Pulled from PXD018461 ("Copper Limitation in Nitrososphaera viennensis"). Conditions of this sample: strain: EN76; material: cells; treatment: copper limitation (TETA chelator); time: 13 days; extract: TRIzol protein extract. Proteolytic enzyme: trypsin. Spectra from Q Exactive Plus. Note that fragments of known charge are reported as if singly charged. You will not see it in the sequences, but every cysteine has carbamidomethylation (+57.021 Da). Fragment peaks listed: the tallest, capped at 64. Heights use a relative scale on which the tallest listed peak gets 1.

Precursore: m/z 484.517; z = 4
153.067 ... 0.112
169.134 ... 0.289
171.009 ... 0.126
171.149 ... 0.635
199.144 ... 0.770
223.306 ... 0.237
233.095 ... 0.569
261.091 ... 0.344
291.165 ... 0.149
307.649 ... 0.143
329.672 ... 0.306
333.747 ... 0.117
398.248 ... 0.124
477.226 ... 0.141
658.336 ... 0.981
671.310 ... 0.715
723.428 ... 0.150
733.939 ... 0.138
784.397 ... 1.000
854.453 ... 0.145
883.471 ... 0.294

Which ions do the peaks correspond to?
171.149 internal VV-CO | 199.144 internal VV | 233.095 a2+ | 261.091 b2+ | 291.165 y3+ | 307.649 y6++ | 329.672 b5++ | 477.226 y5+ | 658.336 b5+ | 671.310 y7+ | 784.397 y8+ | 854.453 b7+ | 883.471 y9+

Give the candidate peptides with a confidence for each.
{"MELRQPVVVVLGHADSGK": "very high"}

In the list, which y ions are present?
y3, y5, y6, y7, y8 and y9.

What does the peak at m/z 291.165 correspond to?
Assignment for m/z 291.165: y3+, i.e. the last 3 residues (SGK), charge 1+.